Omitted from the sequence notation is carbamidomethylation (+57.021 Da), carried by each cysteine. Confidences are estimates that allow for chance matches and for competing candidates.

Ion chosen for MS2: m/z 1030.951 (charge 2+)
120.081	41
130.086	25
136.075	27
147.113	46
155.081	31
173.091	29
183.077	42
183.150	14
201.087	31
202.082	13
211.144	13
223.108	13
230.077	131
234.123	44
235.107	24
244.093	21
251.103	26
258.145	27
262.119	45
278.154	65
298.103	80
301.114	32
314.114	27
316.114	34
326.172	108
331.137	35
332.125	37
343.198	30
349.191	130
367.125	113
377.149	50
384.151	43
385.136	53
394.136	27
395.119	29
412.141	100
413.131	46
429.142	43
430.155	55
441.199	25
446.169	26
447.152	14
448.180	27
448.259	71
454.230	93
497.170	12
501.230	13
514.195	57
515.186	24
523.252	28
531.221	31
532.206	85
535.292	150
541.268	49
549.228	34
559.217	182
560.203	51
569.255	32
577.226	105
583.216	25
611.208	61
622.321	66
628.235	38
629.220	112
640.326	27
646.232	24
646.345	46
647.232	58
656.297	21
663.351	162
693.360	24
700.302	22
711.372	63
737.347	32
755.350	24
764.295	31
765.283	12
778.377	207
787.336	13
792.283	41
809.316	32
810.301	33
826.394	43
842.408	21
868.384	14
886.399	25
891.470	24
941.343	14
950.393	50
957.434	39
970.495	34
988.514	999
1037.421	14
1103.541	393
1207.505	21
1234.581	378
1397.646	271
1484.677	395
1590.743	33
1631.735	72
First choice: EADNFSYMDPIDQSVAMK
Posterior probability: 0.99
PTMs: none; Molecular formula: C88H133N21O32S2; Cleavages seen: 16 of 17; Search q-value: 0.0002; From protein: phosphoglucomutase (alpha-D-glucose-1,6-bisphosphate-dependent) (LOC113503659, A0A7E5WL71); Position in protein: 469-486; Protein's organism: Trichoplusia ni; Neutral mass: 2059.887 Da
Explained peaks: {"147.11": "y1", "278.15": "y2", "349.19": "y3", "448.26": "y4", "535.29": "y5", "663.35": "y6", "778.38": "y7", "891.47": "y8", "988.51": "y9", "1103.54": "y10", "1234.58": "y11", "1397.65": "y12", "1484.68": "y13", "1631.74": "y14", "201.09": "b2", "316.11": "b3", "430.16": "b4", "577.23": "b5", "130.09": "y1-NH3", "970.50": "y9-H2O", "183.08": "b2-H2O", "298.10": "b3-H2O", "413.13": "b4-NH3", "559.22": "b5-H2O", "560.20": "b5-NH3", "647.23": "b6-NH3", "809.32": "b7-H2O", "810.30": "b7-NH3", "941.34": "b8-NH3", "173.09": "a2", "549.23": "a5", "183.15": "int. PI-CO", "202.08": "int. DN-CO", "211.14": "int. PI", "223.11": "int. SY-CO", "230.08": "int. DN", "234.12": "int. NF-CO", "235.11": "int. FS", "244.09": "int. DQ", "251.10": "int. SY", "258.15": "int. SVA", "262.12": "int. NF", "301.11": "int. ADN", "326.17": "int. DPI", "377.15": "int. DNF", "441.20": "int. DPID", "448.18": "int. ADNF", "454.23": "int. PIDQ", "497.17": "int. SYMD", "640.33": "int. PIDQSV", "120.08": "immonium F", "136.08": "immonium Y"}

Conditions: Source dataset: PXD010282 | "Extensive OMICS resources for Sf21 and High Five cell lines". The study covers Spodoptera frugiperda and Trichoplusia ni. Conditions of this sample: strain: High Five; material: cells; extract: tryptic peptides, high pH reversed-phase prefractionated; method: MaxQuant Andromeda peak list, HCD FTMS. Cleaved with trypsin. The peak lists were processed by MaxQuant, which moves fragments of known charge to their 1+ m/z.